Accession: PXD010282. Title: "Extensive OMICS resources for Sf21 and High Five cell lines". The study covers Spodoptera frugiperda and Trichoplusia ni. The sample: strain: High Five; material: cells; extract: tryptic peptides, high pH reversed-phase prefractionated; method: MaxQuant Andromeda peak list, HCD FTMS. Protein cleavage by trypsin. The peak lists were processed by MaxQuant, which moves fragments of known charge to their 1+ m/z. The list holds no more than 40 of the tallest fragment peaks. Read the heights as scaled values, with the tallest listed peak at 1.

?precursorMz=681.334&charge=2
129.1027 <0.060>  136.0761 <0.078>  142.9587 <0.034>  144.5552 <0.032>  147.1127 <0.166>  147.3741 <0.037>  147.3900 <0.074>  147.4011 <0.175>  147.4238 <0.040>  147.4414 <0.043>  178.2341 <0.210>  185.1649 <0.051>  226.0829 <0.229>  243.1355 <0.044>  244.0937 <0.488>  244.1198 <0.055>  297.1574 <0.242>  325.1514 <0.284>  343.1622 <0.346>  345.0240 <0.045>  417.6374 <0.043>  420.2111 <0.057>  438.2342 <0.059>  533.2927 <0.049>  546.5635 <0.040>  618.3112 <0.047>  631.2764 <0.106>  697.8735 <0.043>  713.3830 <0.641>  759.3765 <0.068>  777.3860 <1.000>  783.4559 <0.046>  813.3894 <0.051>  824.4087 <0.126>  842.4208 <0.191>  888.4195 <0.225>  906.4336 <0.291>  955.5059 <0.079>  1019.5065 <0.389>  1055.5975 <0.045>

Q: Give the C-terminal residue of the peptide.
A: Lysine, symbol K.

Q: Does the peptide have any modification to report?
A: The answer is yes: oxidation on M7.

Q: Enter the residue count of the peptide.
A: The peptide has 12 residues.

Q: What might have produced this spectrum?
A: {"ENVLEPM(ox)LGTDK": "99%"}

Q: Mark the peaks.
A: 129.1027 (y1-18); 147.1127 (y1); 226.0829 (b2-18); 243.1355 (LE internal); 244.0937 (b2); 325.1514 (b3-18); 343.1622 (b3); 420.2111 (y4); 438.2342 (b4-18); 533.2927 (y5); 631.2764 (PM(ox)LGTD internal); 713.3830 (y7-64); 759.3765 (y7-18); 777.3860 (y7); 888.4195 (y8-18); 906.4336 (y8); 1019.5065 (y9)

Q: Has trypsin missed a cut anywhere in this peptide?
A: No, none.

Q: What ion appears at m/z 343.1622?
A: m/z 343.1622 corresponds to b3, i.e. the first 3 residues (ENV), charge 1+.